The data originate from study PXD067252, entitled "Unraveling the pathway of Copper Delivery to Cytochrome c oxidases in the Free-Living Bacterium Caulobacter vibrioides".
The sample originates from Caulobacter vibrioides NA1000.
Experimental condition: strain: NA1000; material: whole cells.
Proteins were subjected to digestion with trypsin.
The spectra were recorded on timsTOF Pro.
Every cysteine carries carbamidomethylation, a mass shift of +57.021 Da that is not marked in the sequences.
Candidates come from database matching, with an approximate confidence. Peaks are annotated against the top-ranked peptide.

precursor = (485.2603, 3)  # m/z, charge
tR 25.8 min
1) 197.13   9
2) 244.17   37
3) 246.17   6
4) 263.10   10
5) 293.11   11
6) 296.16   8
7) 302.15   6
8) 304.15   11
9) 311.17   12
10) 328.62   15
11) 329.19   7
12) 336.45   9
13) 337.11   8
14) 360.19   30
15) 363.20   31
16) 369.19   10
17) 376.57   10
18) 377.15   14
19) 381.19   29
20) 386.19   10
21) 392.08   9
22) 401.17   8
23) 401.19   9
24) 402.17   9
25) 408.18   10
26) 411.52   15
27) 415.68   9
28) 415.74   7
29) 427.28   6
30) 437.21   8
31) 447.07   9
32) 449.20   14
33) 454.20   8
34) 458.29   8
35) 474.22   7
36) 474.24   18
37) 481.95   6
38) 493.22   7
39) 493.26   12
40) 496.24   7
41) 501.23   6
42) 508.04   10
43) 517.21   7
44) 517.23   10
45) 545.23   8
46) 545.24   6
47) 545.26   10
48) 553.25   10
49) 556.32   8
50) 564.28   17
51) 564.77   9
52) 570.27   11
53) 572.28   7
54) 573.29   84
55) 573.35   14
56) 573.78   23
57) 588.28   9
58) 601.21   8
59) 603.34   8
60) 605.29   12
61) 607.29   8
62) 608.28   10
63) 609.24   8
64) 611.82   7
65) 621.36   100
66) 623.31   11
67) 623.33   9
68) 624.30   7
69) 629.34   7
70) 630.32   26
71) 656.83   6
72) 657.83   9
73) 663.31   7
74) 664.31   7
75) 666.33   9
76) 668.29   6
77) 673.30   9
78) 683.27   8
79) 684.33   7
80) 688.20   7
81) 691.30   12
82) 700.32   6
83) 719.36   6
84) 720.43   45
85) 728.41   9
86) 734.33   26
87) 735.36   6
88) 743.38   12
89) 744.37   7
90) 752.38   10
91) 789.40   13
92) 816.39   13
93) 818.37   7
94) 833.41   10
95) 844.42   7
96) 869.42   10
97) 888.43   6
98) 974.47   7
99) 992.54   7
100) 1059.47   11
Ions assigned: {"244.17": "y2+", "458.29": "y4+", "621.36": "y5+", "720.43": "y6+", "363.20": "b3+", "734.33": "b6+", "833.41": "b7+", "603.34": "y5-H2O+", "415.74": "y7-H2O++", "474.24": "b4-H2O+", "588.28": "b5-H2O+", "816.39": "b7-NH3+"}
Best hit: AKYENQVYTLPK [fairly confident]
PTMs: none
Elemental formula: C67H104N16O20
Calculated monoisotopic mass: 1452.7613 Da
Error: -1.5 ppm
Share of listed intensity explained: 25%
Source protein: Adenosylhomocysteinase (ahcY, Q9ABH0)
Neutral mass: 1452.759 Da
Residues whose order the peaks leave open: A1-Y3, E4-Q6, T9-L10, P11-K12